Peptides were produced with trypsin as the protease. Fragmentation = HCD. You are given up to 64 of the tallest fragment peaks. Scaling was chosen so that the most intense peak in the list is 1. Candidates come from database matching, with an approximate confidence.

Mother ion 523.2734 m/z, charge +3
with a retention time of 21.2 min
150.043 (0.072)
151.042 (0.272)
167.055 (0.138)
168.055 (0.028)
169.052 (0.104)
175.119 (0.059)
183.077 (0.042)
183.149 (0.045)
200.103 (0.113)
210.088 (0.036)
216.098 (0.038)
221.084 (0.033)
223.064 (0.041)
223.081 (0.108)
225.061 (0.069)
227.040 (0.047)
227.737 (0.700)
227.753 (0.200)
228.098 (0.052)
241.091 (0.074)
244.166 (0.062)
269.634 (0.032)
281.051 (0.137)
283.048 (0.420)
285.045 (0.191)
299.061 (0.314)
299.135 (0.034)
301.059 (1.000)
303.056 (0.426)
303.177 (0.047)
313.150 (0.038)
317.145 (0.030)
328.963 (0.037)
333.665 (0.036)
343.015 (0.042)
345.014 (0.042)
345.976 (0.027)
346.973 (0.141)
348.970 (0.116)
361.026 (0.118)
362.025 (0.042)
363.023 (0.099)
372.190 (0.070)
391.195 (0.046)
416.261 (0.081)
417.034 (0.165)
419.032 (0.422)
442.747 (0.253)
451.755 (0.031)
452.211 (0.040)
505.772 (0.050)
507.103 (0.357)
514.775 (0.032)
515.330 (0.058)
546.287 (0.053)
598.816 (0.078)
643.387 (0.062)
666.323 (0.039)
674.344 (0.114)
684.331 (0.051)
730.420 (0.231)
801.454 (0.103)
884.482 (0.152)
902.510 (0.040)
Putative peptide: AQATPSQPLQSSQPK 90%
Mods: none; Explained intensity: 13%; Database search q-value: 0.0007; Precursor neutral mass: 1566.798 Da; Stretches of unproven order: A1-Q2, A3-T4, P5-Q7, P8-L9, S11-Q13, P14-K15
Matched peaks:
150.043 (0.072) = unassigned
151.042 (0.272) = unassigned
167.055 (0.138) = unassigned
168.055 (0.028) = unassigned
169.052 (0.104) = unassigned
175.119 (0.059) = unassigned
183.077 (0.042) = b2-NH3
183.149 (0.045) = unassigned
200.103 (0.113) = b2
210.088 (0.036) = unassigned
216.098 (0.038) = unassigned
221.084 (0.033) = unassigned
223.064 (0.041) = unassigned
223.081 (0.108) = unassigned
225.061 (0.069) = unassigned
227.040 (0.047) = unassigned
227.737 (0.700) = unassigned
227.753 (0.200) = unassigned
228.098 (0.052) = unassigned
241.091 (0.074) = unassigned
244.166 (0.062) = y2
269.634 (0.032) = unassigned
281.051 (0.137) = unassigned
283.048 (0.420) = unassigned
285.045 (0.191) = unassigned
299.061 (0.314) = unassigned
299.135 (0.034) = unassigned
301.059 (1.000) = unassigned
303.056 (0.426) = unassigned
303.177 (0.047) = unassigned
313.150 (0.038) = unassigned
317.145 (0.030) = unassigned
328.963 (0.037) = unassigned
333.665 (0.036) = unassigned
343.015 (0.042) = unassigned
345.014 (0.042) = unassigned
345.976 (0.027) = unassigned
346.973 (0.141) = unassigned
348.970 (0.116) = unassigned
361.026 (0.118) = unassigned
362.025 (0.042) = unassigned
363.023 (0.099) = unassigned
372.190 (0.070) = b4
391.195 (0.046) = unassigned
416.261 (0.081) = unassigned
417.034 (0.165) = unassigned
419.032 (0.422) = unassigned
442.747 (0.253) = y8^2
451.755 (0.031) = unassigned
452.211 (0.040) = b5-NH3
505.772 (0.050) = unassigned
507.103 (0.357) = unassigned
514.775 (0.032) = unassigned
515.330 (0.058) = unassigned
546.287 (0.053) = y5
598.816 (0.078) = y11^2
643.387 (0.062) = unassigned
666.323 (0.039) = b7-H2O
674.344 (0.114) = y6
684.331 (0.051) = b7
730.420 (0.231) = unassigned
801.454 (0.103) = unassigned
884.482 (0.152) = y8
902.510 (0.040) = unassigned
Further peaks fit a co-eluting peptide: GSTASQVLQR (2+), giving 175.12 y1 | 303.18 y2 | 317.15 b4 | 416.26 y3 | 515.33 y4 | 643.39 y5 | 730.42 y6 | 801.45 y7 | 902.51 y8